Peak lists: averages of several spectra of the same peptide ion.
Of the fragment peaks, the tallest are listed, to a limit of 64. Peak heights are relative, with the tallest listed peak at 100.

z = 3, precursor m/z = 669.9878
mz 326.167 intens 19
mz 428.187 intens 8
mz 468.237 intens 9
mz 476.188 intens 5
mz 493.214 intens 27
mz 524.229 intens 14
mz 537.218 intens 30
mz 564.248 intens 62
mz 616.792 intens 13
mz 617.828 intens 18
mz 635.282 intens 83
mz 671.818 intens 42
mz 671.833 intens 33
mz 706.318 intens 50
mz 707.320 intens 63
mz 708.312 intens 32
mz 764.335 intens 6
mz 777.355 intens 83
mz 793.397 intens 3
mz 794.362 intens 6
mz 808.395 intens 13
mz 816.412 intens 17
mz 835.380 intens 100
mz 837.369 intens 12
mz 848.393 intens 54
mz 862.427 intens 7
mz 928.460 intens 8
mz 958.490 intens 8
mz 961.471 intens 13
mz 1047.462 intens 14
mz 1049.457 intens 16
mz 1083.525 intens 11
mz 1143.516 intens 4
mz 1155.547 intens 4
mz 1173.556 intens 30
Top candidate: AHPAC(cam)VAQPDLAAAAAASC(cam)R, 99%
Mods: carbamidomethylation on C5 and carbamidomethylation on C19; Calculated monoisotopic mass: 2006.9415 Da; Order taken from the database: A1-C5, V6-A7, P9-D10, A17-R20
Peak identities:
PDL internal: 326.167
PAC(cam)V internal: 428.187
PDLAA internal: 468.237
y4-NH3: 476.188
y4: 493.214
b10(2+): 524.229
b5: 537.218
y5: 564.248
y6: 635.282
y7: 706.318
b7: 707.320
b7 M+1: 708.312
y8: 777.355
b8: 835.380
y9: 848.393
y10: 961.471
b10: 1047.462
b11-NH3: 1143.516
y12-H2O: 1155.547
y12: 1173.556

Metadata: Origin (species): Zea mays. The peptide ions were fragmented by CID.